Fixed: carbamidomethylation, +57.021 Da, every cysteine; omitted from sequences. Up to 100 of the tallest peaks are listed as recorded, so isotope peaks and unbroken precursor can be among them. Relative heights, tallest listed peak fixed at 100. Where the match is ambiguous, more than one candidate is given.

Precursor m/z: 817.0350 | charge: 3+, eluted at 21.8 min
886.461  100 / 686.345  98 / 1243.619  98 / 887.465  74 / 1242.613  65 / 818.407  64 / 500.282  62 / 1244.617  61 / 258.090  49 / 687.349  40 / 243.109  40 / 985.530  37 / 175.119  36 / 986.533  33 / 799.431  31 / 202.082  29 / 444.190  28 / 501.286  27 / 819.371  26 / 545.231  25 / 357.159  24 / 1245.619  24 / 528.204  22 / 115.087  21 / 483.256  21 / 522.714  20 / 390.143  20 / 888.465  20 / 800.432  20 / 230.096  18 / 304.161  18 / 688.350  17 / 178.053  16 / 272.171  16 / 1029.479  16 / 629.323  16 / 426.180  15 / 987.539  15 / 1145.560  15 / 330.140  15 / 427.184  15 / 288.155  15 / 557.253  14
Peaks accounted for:
886.461  y8
686.345  y6
1243.619  y11+i
887.465  y8+i
1242.613  y11
500.282  y4
1244.617  y11+2i
258.090  int. PC
687.349  y6+i
243.109  int. NQ
985.530  y9
175.119  y1
986.533  y9+i
799.431  y7
202.082  b2
444.190  int. PCVS
501.286  y4+i
545.231  b5
357.159  int. PCV
1245.619  y11+3i
528.204  b5-NH3
483.256  y4-NH3
390.143  int. NQM[+15.9949]
888.465  y8+2i
800.432  y7+i
230.096  int. PC-CO
304.161  y2
688.350  y6+2i
629.323  y5
987.539  y9+2i
1145.560  y10
330.140  b3
Best hit: SNQNTCINQM[+15.9949]PCVSLGEPVER
Match confidence: confident, 99%
Could also be: none
Calculated monoisotopic mass: 2448.0832 Da; Mass error: -0.0 ppm; Share of listed intensity explained: 83%; Bond coverage: 13 of 20; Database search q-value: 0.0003; Observed mass: 2448.083 Da; Order not shown by the fragments: S1-N2, N4-T5, C6-M10, P18-V19

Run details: Sample details: material: biological traces on historical clothing; extract: SDS-PAGE single band, trypsin digest. The peptides come from proteins digested with trypsin. The instrument in this experiment was Orbitrap Astral.